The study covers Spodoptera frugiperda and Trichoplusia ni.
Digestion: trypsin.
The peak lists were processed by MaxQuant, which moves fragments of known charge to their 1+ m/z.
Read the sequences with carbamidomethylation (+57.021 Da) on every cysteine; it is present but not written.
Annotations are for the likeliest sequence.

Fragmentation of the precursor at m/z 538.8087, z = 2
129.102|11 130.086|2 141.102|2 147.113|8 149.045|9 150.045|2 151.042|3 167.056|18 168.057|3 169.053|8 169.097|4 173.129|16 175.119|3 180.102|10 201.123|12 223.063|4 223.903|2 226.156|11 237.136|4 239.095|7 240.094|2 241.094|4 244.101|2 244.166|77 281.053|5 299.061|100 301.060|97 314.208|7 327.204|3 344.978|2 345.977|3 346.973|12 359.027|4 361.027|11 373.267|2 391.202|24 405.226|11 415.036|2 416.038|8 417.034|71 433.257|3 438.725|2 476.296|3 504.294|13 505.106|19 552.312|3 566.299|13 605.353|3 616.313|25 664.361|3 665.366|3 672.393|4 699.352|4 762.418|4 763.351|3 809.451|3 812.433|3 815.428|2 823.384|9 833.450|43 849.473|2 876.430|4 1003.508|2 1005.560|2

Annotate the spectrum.
244.166 = y2; 833.450 = b8; 504.294 = b5; 129.102 = y1-H2O; 405.226 = b4; 226.156 = y2-H2O; 147.113 = y1; 314.208 = int. VTL; 672.393 = y6; 169.097 = b2; 809.451 = y7; 476.296 = a5; 433.257 = int. PVHV; 141.102 = a2; 130.086 = y1-NH3

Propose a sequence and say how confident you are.
APVHVTLDPK (confidence 0.99)